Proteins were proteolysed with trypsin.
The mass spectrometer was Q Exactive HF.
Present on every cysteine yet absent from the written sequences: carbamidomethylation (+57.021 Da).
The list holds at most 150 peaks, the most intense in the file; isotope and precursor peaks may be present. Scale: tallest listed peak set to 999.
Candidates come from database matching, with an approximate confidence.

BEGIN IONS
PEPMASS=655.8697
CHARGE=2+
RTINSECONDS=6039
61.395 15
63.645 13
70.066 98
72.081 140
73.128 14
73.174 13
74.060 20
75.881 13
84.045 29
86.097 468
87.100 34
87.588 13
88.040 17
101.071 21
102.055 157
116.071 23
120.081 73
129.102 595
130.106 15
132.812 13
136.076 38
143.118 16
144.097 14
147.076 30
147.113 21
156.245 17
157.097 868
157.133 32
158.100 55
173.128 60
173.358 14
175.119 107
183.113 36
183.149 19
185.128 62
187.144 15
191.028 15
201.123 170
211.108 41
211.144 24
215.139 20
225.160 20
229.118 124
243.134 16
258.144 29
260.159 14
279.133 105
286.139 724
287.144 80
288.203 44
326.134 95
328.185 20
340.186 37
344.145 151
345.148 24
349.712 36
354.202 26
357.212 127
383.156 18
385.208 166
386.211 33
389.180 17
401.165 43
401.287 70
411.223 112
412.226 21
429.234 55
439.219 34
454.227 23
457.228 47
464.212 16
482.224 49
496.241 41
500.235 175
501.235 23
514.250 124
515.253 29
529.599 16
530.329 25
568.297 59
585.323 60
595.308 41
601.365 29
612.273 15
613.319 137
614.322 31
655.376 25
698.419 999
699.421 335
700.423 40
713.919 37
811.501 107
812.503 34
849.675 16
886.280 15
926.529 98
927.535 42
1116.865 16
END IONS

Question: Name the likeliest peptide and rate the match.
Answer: GVEVDIPAELIR
Confidence: very high

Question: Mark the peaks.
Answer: y6 698.419, b2 157.097, b3 286.139, a2 129.102, imm(L/I) 86.097, y6 isotope 699.421, b5 500.235, internal VE-CO 201.123, b4 385.208, imm(E) 102.055, internal EVD 344.145, imm(V) 72.081, b6 613.319, a4 357.212, internal VE 229.118, internal IPAE 411.223, y1 175.119, y7 811.501, y8 926.529, imm(P) 70.066, internal EVD-H2O 326.134, b3 isotope 287.144, y3 401.287, a6 585.323, b2 isotope 158.100, b5-H2O 482.224, internal EVDI 457.228, y2 288.203, y8 isotope 927.535, internal VE-H2O 211.108, b6-H2O 595.308, y6 2nd isotope 700.423, y6++ 349.712, imm(L/I) isotope 87.100, y7 isotope 812.503, b4 isotope 386.211, b6 isotope 614.322, a3 258.144, y5 601.365, imm(E-H2O) 84.045, y4 530.329, internal EVD isotope 345.148, internal IP 211.144, b5 isotope 501.235, internal IPAE isotope 412.226, internal VEV 328.185, internal EL-CO 215.139, internal IP-CO 183.149, imm(D) 88.040, internal EL 243.134, a2 isotope 130.106

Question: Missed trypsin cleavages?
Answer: No, none.

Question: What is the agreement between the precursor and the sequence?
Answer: From the calculated m/z, 655.8694, an error of +0.5 ppm follows.